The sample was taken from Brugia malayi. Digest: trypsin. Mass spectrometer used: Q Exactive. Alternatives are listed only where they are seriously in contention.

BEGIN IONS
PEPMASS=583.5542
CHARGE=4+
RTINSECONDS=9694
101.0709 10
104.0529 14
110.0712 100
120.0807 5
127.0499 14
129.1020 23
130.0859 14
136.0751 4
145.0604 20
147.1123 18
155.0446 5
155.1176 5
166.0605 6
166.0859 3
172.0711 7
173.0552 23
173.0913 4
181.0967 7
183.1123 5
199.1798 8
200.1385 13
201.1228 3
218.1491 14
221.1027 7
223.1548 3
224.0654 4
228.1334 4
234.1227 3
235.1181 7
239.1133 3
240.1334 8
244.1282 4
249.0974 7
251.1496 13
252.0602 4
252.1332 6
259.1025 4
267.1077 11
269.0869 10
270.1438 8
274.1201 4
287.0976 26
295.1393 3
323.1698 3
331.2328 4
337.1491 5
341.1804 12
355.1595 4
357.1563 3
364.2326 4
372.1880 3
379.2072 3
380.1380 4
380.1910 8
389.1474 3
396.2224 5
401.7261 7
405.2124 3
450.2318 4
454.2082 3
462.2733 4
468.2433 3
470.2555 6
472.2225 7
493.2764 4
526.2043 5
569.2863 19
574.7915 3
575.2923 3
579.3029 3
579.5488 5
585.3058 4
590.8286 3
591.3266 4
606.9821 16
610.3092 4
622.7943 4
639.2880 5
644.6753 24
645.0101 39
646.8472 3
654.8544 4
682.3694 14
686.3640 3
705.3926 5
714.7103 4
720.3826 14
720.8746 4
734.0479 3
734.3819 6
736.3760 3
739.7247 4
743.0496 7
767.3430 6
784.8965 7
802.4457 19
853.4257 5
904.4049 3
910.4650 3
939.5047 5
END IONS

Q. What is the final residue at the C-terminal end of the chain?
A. Lysine, written K.

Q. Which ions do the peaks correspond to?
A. 110.0712 [imm H] | 645.0101 [y17^3+i] | 287.0976 [b3] | 644.6753 [y17^3] | 173.0552 [b2] | 129.1020 [y1-18] | 145.0604 [a2] | 569.2863 [y15^3] | 802.4457 [y8] | 147.1123 [y1] | 606.9821 [y16^3] | 720.3826 [y13^2] | 130.0859 [y1-17] | 218.1491 [y2] | 682.3694 [y18^3] | 104.0529 [imm M] | 251.1496 [internal LH] | 200.1385 [y2-18] | 341.1804 [internal PTAA] | 267.1077 [internal HE] | 269.0869 [b3-18] | 101.0709 [imm Q] | 270.1438 [internal PTA] | 380.1910 [internal LHE] | 235.1181 [internal HP] | 472.2225 [internal PTAAM] | 401.7261 [y8^2] | 249.0974 [internal HE-18] | 784.8965 [y14^2] | 172.0711 [internal GN] | 252.1332 [internal PTA-18] | 470.2555 [y9^2] | 705.3926 [y7] | 526.2043 [internal HEMQ] | 853.4257 [y15^2] | 155.0446 [b2-18] | 939.5047 [y9] | 331.2328 [y3] | 228.1334 [internal NI] | 591.3266 [y11^2+i] | 493.2764 [internal LLHE] | 654.8544 [y12^2] | 364.2326 [internal LLH] | 274.1201 [internal AAM] | 585.3058 [internal PTAAMI] | 462.2733 [y4] | 244.1282 [internal TAA] | 259.1025 [a3] | 173.0913 [internal TA] | 590.8286 [y11^2] | 223.1548 [internal LH-28] | 201.1228 [y2-17] | 379.2072 [internal IQH] | 389.1474 [internal EMQ] | 239.1133 [internal HE-28]

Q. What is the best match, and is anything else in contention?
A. DGNILLHEMQIQHPTAAMIAK
Conf.: firm, 99%